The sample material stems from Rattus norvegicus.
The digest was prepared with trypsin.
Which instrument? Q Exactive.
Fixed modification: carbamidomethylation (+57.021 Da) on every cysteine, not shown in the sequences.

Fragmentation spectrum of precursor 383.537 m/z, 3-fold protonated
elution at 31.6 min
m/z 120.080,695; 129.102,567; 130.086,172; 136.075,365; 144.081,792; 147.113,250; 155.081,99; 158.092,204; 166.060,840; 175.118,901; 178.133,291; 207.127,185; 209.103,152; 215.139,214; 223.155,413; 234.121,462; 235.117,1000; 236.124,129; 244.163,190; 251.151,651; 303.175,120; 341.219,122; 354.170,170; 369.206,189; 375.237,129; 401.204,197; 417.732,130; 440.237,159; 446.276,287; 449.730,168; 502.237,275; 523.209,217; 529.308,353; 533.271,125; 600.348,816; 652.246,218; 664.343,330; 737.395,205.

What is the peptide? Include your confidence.
  LHPHAM(ox)ASLR [very high]

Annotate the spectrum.
158.092,y(1)-NH3
175.118,y(1)
223.155,a(2)
251.151,b(2)
369.206,y(7)-CH4SO++
375.237,y(3)
401.204,y(7)++
417.732,y(8)-CH4SO++
446.276,y(4)
449.730,y(8)++
529.308,y(5)-CH4SO
600.348,y(6)-CH4SO
664.343,y(6)

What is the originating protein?
All-trans-retinol 13,14-reductase (Retsat, Q8VHE9), residues 543 to 552.

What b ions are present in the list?
b2.

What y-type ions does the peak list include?
y1, y3, y4, y6, y7 and y8.